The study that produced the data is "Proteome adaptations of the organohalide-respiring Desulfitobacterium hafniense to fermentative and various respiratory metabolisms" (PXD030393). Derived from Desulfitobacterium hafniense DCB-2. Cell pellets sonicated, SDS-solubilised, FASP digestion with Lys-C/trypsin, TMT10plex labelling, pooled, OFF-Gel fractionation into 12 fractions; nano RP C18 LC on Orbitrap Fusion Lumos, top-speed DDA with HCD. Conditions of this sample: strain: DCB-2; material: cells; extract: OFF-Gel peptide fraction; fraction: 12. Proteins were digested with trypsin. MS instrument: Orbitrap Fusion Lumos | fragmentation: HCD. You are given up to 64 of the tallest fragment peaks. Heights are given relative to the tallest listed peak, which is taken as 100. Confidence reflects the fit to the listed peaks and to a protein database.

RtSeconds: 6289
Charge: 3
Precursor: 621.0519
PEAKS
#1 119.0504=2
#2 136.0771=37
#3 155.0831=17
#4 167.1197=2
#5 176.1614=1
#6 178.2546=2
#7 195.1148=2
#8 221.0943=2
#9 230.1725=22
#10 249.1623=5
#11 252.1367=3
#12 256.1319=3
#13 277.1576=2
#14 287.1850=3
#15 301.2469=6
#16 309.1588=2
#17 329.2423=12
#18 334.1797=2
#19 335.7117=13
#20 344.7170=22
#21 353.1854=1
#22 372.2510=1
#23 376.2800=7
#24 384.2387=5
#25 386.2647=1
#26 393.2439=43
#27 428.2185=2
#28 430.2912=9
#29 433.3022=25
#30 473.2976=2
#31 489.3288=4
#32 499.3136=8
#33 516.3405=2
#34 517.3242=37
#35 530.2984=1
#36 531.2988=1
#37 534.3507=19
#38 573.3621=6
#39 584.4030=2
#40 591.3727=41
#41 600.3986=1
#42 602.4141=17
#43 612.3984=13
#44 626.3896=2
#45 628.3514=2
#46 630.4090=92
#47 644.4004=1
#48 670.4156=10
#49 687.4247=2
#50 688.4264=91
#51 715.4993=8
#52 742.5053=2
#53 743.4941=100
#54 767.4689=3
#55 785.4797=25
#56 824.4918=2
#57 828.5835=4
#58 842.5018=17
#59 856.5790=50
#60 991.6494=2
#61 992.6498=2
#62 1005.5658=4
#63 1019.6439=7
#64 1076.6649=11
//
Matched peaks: y1 +K[TMT6plex] 376.28; y2 +G 433.30; y3 +T 534.35; y4 +G 591.37; y5 +P 688.43; y5++ 344.72; y6 +P 785.48; y6++ 393.24; y7 +G 842.50; y8 +Y 1005.57; b1 +[TMT6plex]-V 329.24; b2 +T 430.29; b3 +S 517.32; b4 +L 630.41; b5 +I 743.49; b6 +L 856.58; b7 +Y 1019.64; b8 +G 1076.66; y3-H2O 516.34; y4-H2O 573.36; y4-H2O++ 287.19; y5-H2O 670.42; y5-H2O++ 335.71; y6-H2O 767.47; y6-H2O++ 384.24; y7-H2O 824.49; b3-H2O 499.31; b4-H2O 612.40; a1 301.25; a3 489.33; a4 602.41; a5 715.50; a6 828.58; a7 991.65; GP internal 155.08; PP-CO internal 167.12; PP internal 195.11; YG internal 221.09; LY-CO internal 249.16; GPP internal 252.14; PGT internal 256.13; LY internal 277.16; GPPG internal 309.16; LYG internal 334.18; PPGT internal 353.19; immonium Y 136.08; tag ion 230.17; a7 M+1 992.65
Candidate peptides:
#1 [TMT6plex]-VTSLILYGPPGTGK[TMT6plex] (secure)
Modifications: a TMT 6/10/11-plex tag on the N-terminus and a TMT 6/10/11-plex tag on K14 | Monoisotopic mass: 1860.1126 Da | Mass error: +11.4 ppm | Share of listed intensity explained: 97% | Bond coverage: 13 of 13 | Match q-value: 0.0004 | From protein: Replication-associated recombination protein A (Dhaf_3583, B8FQR3) | Protein's organism: Desulfitobacterium hafniense | Residues whose order the peaks leave open: none